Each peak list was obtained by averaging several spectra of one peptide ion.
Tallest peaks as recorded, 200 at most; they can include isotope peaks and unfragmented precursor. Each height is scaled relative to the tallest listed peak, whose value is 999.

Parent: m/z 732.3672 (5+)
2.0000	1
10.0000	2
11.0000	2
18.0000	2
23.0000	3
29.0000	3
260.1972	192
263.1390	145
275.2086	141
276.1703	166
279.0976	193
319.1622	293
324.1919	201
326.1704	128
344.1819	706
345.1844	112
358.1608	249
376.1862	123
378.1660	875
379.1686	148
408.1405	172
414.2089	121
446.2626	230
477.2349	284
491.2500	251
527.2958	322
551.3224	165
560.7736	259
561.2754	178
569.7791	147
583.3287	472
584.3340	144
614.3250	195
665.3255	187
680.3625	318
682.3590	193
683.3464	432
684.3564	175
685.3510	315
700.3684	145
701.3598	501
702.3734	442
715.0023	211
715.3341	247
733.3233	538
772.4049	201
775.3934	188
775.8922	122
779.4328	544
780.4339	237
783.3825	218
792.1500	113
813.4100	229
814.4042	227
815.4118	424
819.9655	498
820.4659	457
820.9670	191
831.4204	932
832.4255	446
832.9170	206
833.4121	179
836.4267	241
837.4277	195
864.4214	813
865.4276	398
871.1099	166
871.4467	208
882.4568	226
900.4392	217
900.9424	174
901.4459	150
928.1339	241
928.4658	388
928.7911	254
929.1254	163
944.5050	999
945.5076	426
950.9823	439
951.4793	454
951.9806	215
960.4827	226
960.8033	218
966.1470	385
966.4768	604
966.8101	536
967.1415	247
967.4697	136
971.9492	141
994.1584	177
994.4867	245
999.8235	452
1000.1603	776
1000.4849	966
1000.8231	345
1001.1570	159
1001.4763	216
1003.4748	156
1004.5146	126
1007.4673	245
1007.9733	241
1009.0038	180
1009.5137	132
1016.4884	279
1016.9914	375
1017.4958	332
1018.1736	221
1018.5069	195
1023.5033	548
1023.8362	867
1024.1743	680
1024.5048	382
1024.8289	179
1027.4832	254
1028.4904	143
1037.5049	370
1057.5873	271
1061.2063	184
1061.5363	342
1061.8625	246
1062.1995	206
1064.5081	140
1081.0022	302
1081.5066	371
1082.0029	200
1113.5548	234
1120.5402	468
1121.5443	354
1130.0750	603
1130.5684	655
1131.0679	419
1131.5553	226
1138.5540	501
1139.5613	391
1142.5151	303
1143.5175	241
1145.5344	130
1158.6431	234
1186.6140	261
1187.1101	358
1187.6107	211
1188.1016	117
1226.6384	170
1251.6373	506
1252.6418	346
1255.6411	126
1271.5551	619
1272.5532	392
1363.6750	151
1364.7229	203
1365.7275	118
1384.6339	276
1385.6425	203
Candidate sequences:
- TFEVLATNGDTHLGGEDFDSRLINYLVEEFKK | high, 90%
Mods: none | Chemical formula: C164H249N41O54 | Theoretical neutral mass: 3656.7999 Da | Matched intensity: 37% | Backbone bonds with an ion: 13 of 31 | Source protein: Chaperone protein DnaK (dnaK, P0A6Y8)
Marked peaks: 275.2086 = y2 +KK, 551.3224 = y4 +EF, 276.1703 = y4^2, 680.3625 = y5 +E, 779.4328 = y6 +V, 819.9655 = y13^2, 1130.0750 = y19^2, 1186.6140 = y20^2 +L, 928.1339 = y24^3, 966.1470 = y25^3 +N, 999.8235 = y26^3 +T, 1023.5033 = y27^3 +A, 1061.2063 = y28^3 +L, 378.1660 = b3 +TFE, 477.2349 = b4 +V, 960.4827 = b26^3, 1131.5553 = b11-H2O, 358.1608 = internal VEE, 376.1862 = internal FEV, 379.1686 = b3 isotope, 780.4339 = y6 isotope, 820.4659 = y13^2 isotope, 820.9670 = y13^2 2nd isotope, 928.4658 = y24^3 isotope, 928.7911 = y24^3 2nd isotope, 929.1254 = y24^3 3rd isotope, 960.8033 = b26^3 isotope, 966.4768 = y25^3 isotope, 966.8101 = y25^3 2nd isotope, 967.1415 = y25^3 3rd isotope, 1000.1603 = y26^3 isotope, 1000.4849 = y26^3 2nd isotope, 1000.8231 = y26^3 3rd isotope, 1023.8362 = y27^3 isotope, 1024.1743 = y27^3 2nd isotope, 1024.5048 = y27^3 3rd isotope, 1061.5363 = y28^3 isotope, 1061.8625 = y28^3 2nd isotope, 1062.1995 = y28^3 3rd isotope, 1130.5684 = y19^2 isotope, 1131.0679 = y19^2 2nd isotope, 1187.1101 = y20^2 isotope, 1187.6107 = y20^2 2nd isotope, 1188.1016 = y20^2 3rd isotope

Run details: Species: Escherichia coli. Fragmentation = HCD.